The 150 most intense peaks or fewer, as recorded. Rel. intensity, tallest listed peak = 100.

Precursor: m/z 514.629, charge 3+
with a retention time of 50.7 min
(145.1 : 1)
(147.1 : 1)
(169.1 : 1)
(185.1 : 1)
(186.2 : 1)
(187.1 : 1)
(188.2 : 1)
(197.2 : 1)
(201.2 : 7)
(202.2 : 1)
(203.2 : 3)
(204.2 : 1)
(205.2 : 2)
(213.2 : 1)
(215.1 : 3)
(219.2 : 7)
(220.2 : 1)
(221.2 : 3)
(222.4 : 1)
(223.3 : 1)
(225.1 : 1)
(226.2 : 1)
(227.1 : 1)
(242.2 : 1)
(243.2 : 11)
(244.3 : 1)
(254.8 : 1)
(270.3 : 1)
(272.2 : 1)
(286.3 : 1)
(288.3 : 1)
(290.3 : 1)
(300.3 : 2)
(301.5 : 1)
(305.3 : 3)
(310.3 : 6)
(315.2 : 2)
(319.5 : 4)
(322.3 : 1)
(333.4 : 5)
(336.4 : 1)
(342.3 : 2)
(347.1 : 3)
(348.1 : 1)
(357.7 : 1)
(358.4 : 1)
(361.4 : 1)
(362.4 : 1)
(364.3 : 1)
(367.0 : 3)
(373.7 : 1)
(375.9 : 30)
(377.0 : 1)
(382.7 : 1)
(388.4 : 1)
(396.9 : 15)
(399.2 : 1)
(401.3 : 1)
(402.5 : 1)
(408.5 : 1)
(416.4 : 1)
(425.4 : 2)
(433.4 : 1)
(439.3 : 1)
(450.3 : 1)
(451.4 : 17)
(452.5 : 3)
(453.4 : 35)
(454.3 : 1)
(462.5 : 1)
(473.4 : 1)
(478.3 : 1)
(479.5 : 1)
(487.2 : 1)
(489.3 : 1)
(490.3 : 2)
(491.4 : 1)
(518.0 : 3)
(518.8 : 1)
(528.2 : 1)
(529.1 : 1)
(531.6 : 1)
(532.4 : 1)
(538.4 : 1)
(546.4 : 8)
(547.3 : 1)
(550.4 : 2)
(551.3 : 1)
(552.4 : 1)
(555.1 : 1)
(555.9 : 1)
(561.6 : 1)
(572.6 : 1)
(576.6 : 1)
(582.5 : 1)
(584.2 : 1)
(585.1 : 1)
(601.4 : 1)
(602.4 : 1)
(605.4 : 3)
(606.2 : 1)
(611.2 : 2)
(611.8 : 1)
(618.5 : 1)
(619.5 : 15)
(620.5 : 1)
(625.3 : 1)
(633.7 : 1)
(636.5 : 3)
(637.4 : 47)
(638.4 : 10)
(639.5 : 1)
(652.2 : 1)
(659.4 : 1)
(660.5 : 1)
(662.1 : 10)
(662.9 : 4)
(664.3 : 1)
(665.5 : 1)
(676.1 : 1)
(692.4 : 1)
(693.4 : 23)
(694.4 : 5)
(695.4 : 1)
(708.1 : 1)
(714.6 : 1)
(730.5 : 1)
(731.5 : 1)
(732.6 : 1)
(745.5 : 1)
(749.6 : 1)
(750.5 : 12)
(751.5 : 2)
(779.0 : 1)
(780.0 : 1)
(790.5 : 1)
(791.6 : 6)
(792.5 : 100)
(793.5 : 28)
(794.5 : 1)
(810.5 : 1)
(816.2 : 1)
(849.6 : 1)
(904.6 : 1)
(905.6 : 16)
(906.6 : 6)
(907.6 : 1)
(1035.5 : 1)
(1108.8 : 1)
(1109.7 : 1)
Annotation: 451.4 = y1+ +K[+304.2054], 637.4 = y3+ +EG, 319.5 = y3++, 750.5 = y4+ +L, 375.9 = y4++, 693.4 = b4+, 792.5 = b5+ +V, 396.9 = b5++, 905.6 = b6+ +L, 453.4 = b6++, 518.0 = b7++ +E, 546.4 = b8++ +G, 490.3 = y2-H2O+, 619.5 = y3-H2O+, 452.5 = y1+ M+1, 491.4 = y2-H2O+ M+1, 620.5 = y3-H2O+ M+1, 638.4 = y3+ M+1, 694.4 = b4+ M+1, 751.5 = y4+ M+1, 793.5 = b5+ M+1, 906.6 = b6+ M+1
Peptide call: [+304.2054]-AD[-18.0106]GYVLEGK[+304.2054]
Match probability: 0.85
Elemental formula: C56[13C]14H112N16[15N]2O20 | Intensity explained: 72% | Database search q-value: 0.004 | Order not fixed by the main ion series: A1-Y4

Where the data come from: Source organism: Rattus rattus. The sample: material: INS-1E insulinoma cells; strain: INS-1E. Digestion: trypsin. Setup: LTQ Orbitrap Velos, CID. Fragment m/z values are accurate only to about 0.5.